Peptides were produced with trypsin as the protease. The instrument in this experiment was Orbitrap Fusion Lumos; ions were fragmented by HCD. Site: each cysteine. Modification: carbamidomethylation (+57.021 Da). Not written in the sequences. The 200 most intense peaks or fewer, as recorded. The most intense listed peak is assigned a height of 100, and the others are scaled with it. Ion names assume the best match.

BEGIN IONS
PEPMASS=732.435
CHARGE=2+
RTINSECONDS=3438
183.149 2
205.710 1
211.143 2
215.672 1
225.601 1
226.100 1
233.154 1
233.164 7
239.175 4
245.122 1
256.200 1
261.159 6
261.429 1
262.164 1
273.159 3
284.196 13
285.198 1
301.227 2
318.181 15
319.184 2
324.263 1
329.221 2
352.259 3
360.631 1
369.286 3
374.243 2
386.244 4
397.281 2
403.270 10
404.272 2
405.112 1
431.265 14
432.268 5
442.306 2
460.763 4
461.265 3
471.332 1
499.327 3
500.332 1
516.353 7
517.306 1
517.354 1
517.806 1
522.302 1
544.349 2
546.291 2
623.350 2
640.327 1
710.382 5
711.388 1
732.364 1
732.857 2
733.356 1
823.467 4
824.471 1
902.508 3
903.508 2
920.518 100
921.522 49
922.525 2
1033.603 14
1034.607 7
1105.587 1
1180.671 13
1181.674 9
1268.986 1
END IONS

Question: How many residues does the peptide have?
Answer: 13 amino acid residues.

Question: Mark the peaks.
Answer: internal LP-CO (183.149), internal LP (211.143), internal IF-CO (233.164), y2-NH3 (245.122), a3 (256.200), internal IF (261.159), internal IF iso1 (262.164), b3 (284.196), b3 iso1 (285.198), internal GIF (318.181), internal GIF iso1 (319.184), internal IFL (374.243), a4 (403.270), a4 iso1 (404.272), b4 (431.265), b4 iso1 (432.268), y8++ (460.763), y8++ iso1 (461.265), a5 (516.353), y9++ (517.306), a5 iso1 (517.354), y9++ iso1 (517.806), y4 (522.302), b5 (544.349), internal PLSTF (546.291), y5 (623.350), y6 (710.382), y6 iso1 (711.388), y7 (823.467), y7 iso1 (824.471), y8-H2O (902.508), y8-H2O iso1 (903.508), y8 (920.518), y8 iso1 (921.522), y8 iso2 (922.525), y9 (1033.603), y9 iso1 (1034.607), y10 (1180.671), y10 iso1 (1181.674)

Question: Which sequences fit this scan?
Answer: LGIFLPLSTFISR
P(correct): 0.99

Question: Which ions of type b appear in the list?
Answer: b3, b4 and b5.